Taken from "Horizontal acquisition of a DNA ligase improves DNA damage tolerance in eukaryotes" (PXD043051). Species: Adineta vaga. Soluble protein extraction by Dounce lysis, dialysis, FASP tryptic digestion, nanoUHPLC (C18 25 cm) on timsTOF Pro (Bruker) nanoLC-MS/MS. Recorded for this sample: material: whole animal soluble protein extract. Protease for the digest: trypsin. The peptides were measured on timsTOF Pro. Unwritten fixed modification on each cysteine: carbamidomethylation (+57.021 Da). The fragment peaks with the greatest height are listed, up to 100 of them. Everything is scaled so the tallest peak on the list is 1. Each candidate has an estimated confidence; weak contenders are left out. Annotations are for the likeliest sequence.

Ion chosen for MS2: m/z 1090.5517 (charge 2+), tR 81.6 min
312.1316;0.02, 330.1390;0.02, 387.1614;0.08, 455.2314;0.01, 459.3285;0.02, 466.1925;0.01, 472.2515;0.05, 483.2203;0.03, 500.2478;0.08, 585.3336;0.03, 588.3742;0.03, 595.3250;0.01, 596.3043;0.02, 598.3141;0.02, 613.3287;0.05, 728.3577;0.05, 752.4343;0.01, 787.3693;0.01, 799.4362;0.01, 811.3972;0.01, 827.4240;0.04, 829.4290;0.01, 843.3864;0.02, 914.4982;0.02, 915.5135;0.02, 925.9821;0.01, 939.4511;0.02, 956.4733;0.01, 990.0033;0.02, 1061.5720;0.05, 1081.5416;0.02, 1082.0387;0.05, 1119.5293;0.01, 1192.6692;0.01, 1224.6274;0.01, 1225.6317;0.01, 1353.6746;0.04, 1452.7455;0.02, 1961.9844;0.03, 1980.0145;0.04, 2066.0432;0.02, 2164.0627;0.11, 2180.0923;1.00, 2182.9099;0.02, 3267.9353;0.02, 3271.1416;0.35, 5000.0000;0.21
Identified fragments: y4 459.33 | y5 +E 588.37 | y7 +YY 914.50 | y8 +F 1061.57 | y9 +Y 1224.63 | y10 +E 1353.67 | y11 +V 1452.75 | y15++ 925.98 | y16++ +Q 990.00 | y17 +S 2066.04 | b3 +NSQ 330.14 | b4 +G 387.16 | b5 +I 500.25 | b6 +I 613.33 | b7 +D 728.36 | b8 +V 827.42 | b9 +E 956.47 | b10 +Y 1119.53 | y16-NH3 1961.98 | b3-H2O 312.13 | b5-NH3 483.22 | b6-H2O 595.33 | b6-NH3 596.30 | b9-NH3 939.45 | a5 472.25 | a6 585.33 | p-H2O++ 1081.54 | p-NH3++ 1082.04 | p 2180.09 | y9 M+1 1225.63
Putative peptide: NSQGIIDVEYFYYEALKK
Match probability: 0.99
Elemental formula: C102H150N22O31 | Theoretical neutral mass: 2179.0837 Da | Share of listed intensity explained: 67% | Bonds covered: 13 of 17 | Residues whose order the peaks leave open: A15-K18